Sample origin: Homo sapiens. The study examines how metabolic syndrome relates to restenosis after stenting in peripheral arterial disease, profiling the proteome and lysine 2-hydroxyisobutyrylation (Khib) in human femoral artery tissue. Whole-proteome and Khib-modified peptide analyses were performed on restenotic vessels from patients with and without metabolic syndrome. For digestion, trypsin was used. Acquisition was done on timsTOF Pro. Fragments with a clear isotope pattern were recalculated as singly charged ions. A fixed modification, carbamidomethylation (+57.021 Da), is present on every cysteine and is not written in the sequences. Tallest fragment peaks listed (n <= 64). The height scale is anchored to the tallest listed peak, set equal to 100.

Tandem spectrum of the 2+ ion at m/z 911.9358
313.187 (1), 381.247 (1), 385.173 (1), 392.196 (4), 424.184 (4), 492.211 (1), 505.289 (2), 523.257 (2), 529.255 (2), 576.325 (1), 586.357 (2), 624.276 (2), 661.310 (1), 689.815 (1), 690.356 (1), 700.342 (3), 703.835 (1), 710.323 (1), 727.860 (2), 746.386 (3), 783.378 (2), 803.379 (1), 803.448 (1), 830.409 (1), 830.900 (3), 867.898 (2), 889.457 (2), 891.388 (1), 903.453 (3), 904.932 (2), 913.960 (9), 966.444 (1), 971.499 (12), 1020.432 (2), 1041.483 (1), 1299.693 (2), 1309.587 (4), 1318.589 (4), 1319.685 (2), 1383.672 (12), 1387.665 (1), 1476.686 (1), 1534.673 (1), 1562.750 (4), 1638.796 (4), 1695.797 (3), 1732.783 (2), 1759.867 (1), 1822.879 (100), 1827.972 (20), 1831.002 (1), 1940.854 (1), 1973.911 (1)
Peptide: YPYVCHAELNAIMNK
Assignment confidence: 0.90
Modified residues: only the fixed ones; Chemical formula: C81H123N21O23S2; Calculated mass: 1821.8542 Da; Mass error: +1.6 ppm; Cleavages seen: 10 of 14; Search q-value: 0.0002; From protein: Deoxycytidylate deaminase (DCTD, P32321); Location: 79-93; Order not fixed by the main ion series: C5-A7, M13-K15
Annotation:
313.187 1 n/a
381.247 1 n/a
385.173 1 n/a
392.196 4 y3
424.184 4 b3
492.211 1 n/a
505.289 2 y4
523.257 2 b4
529.255 2 n/a
576.325 1 y5
586.357 2 n/a
624.276 2 b10^2+
661.310 1 n/a
689.815 1 n/a
690.356 1 y6
700.342 3 y12^2+
703.835 1 n/a
710.323 1 n/a
727.860 2 n/a
746.386 3 n/a
783.378 2 n/a
803.379 1 n/a
803.448 1 y7
830.409 1 y14^2+
830.900 3 n/a
867.898 2 n/a
889.457 2 n/a
891.388 1 b7
903.453 3 n/a
904.932 2 n/a
913.960 9 n/a
966.444 1 n/a
971.499 12 n/a
1020.432 2 b8
1041.483 1 n/a
1299.693 2 n/a
1309.587 4 n/a
1318.589 4 b11
1319.685 2 n/a
1383.672 12 n/a
1387.665 1 n/a
1476.686 1 n/a
1534.673 1 n/a
1562.750 4 y13
1638.796 4 n/a
1695.797 3 n/a
1732.783 2 n/a
1759.867 1 n/a
1822.879 100 prec
1827.972 20 n/a
1831.002 1 n/a
1940.854 1 n/a
1973.911 1 n/a